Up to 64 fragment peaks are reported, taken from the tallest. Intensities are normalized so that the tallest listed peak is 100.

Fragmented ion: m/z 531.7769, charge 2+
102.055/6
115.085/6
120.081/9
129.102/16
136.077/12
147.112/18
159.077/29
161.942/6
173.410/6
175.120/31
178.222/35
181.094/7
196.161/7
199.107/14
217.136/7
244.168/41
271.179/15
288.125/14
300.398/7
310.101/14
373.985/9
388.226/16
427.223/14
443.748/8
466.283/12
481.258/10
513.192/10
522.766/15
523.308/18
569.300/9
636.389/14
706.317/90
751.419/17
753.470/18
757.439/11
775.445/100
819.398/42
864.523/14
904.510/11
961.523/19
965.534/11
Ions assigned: {"y1": 147.112, "y2": 244.168, "y7": 775.445, "y7^2": 388.226, "y9": 961.523, "y9^2": 481.258, "b2": 159.077, "b3": 288.125, "b6": 569.300, "b7": 706.317, "b8": 819.398, "y7-H2O": 757.439, "y8-H2O^2": 443.748, "prec-H2O^2": 522.766, "imm E": 102.055}
Plausible peptides:
- TGEPALDLPK with a sodium ion in place of a proton (+21.982 Da) (unlocalised) (0.90)
Protein: Photosystem II CP47 reaction center protein (psbB, Q1XDG4); Measured neutral mass: 1061.539 Da

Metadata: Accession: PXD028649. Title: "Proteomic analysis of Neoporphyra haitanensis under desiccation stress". Organism(s): Pyropia haitanensis. Conditions of this sample: material: thalli; treatment: desiccation to 5% relative water content. The digest was prepared with trypsin. MS/MS on Orbitrap Fusion Lumos, fragmentation by HCD.